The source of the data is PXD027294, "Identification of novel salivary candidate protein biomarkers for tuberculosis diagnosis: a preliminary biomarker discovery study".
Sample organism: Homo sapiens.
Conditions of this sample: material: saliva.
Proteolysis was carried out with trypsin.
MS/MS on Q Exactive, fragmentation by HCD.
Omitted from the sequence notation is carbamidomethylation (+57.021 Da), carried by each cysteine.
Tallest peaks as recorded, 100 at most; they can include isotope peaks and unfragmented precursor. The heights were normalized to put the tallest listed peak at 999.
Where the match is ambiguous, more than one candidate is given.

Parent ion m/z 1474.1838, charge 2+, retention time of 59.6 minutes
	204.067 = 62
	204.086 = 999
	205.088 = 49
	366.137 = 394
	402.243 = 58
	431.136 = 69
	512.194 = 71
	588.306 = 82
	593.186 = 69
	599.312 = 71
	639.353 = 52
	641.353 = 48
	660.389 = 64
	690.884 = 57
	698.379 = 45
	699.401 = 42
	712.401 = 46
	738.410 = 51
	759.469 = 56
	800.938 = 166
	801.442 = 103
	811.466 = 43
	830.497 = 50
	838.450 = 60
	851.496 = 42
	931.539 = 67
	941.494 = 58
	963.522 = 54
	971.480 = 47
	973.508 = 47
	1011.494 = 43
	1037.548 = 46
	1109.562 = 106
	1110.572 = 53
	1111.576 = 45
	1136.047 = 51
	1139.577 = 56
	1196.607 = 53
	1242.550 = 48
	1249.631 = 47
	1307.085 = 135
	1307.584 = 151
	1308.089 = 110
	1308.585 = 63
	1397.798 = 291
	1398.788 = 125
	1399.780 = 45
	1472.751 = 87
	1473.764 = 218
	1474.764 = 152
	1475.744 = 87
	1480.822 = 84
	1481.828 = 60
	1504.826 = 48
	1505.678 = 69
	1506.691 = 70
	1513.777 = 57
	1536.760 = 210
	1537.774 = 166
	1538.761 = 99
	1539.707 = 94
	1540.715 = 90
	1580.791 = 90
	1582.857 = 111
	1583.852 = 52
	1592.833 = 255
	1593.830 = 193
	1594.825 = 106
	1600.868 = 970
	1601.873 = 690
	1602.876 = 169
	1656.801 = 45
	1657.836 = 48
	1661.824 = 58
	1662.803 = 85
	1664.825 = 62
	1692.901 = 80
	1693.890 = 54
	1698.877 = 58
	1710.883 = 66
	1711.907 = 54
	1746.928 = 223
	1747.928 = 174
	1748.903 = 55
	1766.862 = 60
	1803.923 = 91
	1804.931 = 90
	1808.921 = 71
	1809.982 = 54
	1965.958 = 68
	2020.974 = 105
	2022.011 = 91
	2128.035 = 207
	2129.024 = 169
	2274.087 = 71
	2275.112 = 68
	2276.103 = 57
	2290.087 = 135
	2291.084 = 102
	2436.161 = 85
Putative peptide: VPGNVTAVLGETLK with an N-glycan of about 1550 Da, composition not settled
Reliability: 0.90
Assigned peaks: ox HexNAc 204.086; ox HexNAc M+1 205.088; ox HexHexNAc 366.137; ox HexHexNAcFuc 512.194; b(7) 639.353; y(13)-NH3++ 641.353; y(6) 660.389; Y0++ 699.401; b(8) 738.410; y(7) 759.469; Y1++ 800.938; Y1++ M+1 801.442; y(8) 830.497; b(9) 851.496; y(9) 931.539; b(11) 1037.548; Y0 1397.798; Y1 1600.868; Y1 M+1 1601.873; Y1 M+2 1602.876; Y1+Fuc 1746.928; Y1+Fuc M+1 1747.928; Y2 1803.923; Y2 M+1 1804.931; Y4 2128.035; Y4 M+1 2129.024; Y5 2290.087; Y5 M+1 2291.084